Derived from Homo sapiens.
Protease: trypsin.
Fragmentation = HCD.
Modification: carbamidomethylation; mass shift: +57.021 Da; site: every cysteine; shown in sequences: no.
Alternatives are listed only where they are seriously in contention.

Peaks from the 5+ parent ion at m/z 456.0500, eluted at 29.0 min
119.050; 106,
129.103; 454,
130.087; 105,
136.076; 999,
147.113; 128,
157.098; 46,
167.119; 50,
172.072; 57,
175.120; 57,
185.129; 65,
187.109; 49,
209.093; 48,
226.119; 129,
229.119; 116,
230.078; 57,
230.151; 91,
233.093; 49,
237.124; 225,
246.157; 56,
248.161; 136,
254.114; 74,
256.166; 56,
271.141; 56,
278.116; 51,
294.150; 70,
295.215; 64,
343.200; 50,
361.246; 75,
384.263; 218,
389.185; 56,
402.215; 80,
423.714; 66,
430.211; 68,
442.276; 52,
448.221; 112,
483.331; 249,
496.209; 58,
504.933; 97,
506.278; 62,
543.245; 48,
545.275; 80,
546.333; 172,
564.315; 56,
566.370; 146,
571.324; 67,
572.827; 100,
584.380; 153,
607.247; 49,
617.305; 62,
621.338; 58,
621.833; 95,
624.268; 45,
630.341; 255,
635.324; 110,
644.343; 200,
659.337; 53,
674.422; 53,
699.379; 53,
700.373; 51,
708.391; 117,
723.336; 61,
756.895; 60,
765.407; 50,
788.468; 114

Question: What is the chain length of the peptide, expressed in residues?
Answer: It contains 21 residues.

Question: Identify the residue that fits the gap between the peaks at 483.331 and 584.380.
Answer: The residue matching the gap of 101.049 is threonine (T), residue mass 101.048.

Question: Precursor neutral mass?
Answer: Multiplying (m/z − 1.00728) by 5 gives a neutral mass of 2275.214 Da.

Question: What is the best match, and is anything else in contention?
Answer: KLAAVTYNGVDNNKNKGQLTK (good, 90%)

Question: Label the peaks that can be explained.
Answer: y1-18 at 129.103 | y1-17 at 130.087 | immonium Y at 136.076 | y1 at 147.113 | internal GV at 157.098 | internal NG at 172.072 | internal LA at 185.129 | internal DN at 230.078 | y2-18 at 230.151 | y2 at 248.161 | internal LAA at 256.166 | internal NGV at 271.141 | internal YN at 278.116 | b3-18 at 295.215 | internal QLT at 343.200 | y3 at 361.246 | b4 at 384.263 | b5 at 483.331 | y10-17^2 at 564.315 | b6-18 at 566.370 | y10^2 at 572.827 | b6 at 584.380 | y11-18^2 at 621.338 | y11-17^2 at 621.833 | y11^2 at 630.341 | y6 at 674.422 | y13-18^2 at 699.379 | y13^2 at 708.391 | y14-17^2 at 756.895 | y14^2 at 765.407 | y7 at 788.468

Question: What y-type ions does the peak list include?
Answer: y1, y2, y3, y6, y7, y10, y11, y13 and y14.

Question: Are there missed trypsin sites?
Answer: Missed cleavages: 3; C-terminal to K1, K14 and K16.

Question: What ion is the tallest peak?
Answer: It is immonium Y at m/z 136.076: the immonium ion of tyrosine.